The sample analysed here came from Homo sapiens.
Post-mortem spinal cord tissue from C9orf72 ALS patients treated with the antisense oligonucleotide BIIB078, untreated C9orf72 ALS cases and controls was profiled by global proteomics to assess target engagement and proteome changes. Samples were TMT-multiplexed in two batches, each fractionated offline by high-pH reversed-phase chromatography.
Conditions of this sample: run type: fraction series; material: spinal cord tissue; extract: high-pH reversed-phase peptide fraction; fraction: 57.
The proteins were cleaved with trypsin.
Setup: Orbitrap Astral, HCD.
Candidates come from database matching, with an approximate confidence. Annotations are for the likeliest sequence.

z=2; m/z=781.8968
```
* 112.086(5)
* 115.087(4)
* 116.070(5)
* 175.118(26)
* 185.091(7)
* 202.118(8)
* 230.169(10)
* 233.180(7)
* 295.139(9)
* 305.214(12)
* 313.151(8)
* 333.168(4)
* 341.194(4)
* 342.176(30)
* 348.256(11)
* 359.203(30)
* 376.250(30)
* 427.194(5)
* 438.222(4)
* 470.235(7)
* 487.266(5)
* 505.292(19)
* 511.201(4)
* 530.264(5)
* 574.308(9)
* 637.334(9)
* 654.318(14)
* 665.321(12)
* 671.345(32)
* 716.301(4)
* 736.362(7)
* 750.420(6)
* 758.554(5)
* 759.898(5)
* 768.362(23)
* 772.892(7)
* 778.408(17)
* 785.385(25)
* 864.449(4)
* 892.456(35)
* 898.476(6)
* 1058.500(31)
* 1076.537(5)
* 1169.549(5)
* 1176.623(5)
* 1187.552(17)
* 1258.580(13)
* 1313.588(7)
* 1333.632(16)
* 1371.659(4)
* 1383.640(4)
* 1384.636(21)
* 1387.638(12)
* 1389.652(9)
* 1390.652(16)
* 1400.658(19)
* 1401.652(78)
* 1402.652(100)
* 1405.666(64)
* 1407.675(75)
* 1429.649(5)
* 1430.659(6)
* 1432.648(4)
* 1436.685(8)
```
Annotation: {"immonium R-NH3": 112.086, "y1": 175.118, "int PS": 185.091, "int PSQ-H2O": 295.139, "whole tag": 305.214, "int PSQ": 313.151, "y3-H2O": 341.194, "y3-NH3": 342.176, "a1": 348.256, "y3": 359.203, "b1": 376.250, "int NPSQ": 427.194, "y4-NH3": 470.235, "y4": 487.266, "b2": 505.292, "a3": 637.334, "y6-NH3": 654.318, "b3": 665.321, "y6": 671.345, "y7-NH3": 768.362, "parent-H2O(2+)": 772.892, "b4": 778.408, "y7": 785.385, "a5": 864.449, "b5": 892.456, "y8": 898.476, "y9": 1058.500, "b7": 1076.537, "y10-H2O": 1169.549, "y10": 1187.552, "b10-NH3": 1371.659}
Matches: {"[TMTpro]-AEC[Carbamidomethyl]LNPSQPSR": 0.99}
Modified residues: a TMTpro tag on the N-terminus and carbamidomethylation on C3
Formula: C58[13C]7H108N18[15N]2O22S
Monoisotopic mass: 1561.7843 Da
Share of listed intensity explained: 45%
Bond coverage: 8 of 10
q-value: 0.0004